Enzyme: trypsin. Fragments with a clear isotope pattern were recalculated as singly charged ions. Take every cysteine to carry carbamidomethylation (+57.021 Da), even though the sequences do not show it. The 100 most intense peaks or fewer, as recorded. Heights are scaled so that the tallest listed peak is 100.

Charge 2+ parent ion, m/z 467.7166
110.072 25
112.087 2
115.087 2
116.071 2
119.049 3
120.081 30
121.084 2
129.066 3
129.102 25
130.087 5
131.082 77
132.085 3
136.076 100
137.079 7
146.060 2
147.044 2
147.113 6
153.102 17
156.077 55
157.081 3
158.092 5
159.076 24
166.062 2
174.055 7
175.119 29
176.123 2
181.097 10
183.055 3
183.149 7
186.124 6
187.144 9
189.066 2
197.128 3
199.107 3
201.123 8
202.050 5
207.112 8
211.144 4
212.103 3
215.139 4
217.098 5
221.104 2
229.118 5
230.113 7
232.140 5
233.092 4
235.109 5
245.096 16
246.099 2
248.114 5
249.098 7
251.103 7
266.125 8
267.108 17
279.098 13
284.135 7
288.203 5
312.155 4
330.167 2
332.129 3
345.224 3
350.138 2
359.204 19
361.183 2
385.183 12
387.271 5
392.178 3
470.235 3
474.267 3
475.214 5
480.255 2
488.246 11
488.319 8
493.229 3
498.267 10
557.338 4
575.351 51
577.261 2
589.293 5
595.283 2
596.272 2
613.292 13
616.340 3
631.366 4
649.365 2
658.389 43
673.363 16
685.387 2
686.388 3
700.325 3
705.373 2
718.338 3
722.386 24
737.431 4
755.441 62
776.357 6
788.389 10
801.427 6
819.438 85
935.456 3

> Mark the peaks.
immonium H = 110.072, a2 = 131.082, a2 13C = 132.085, immonium Y = 136.076, immonium Y 13C = 137.079, y1 = 156.077, y1 13C = 157.081, b2 = 159.076, y2-H2O = 266.125, y2-NH3 = 267.108, y2 = 284.135, internal DLT-H2O = 312.155, internal DLT = 330.167, y3 = 385.183, internal YDL = 392.178, y4-H2O = 480.255, internal YDLT = 493.229, y4 = 498.267, y5-H2O = 595.283, y5-NH3 = 596.272, y5 = 613.292, y6 = 776.357

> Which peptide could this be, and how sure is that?
SAYDLTQH
How sure: confident
Could also be: n/a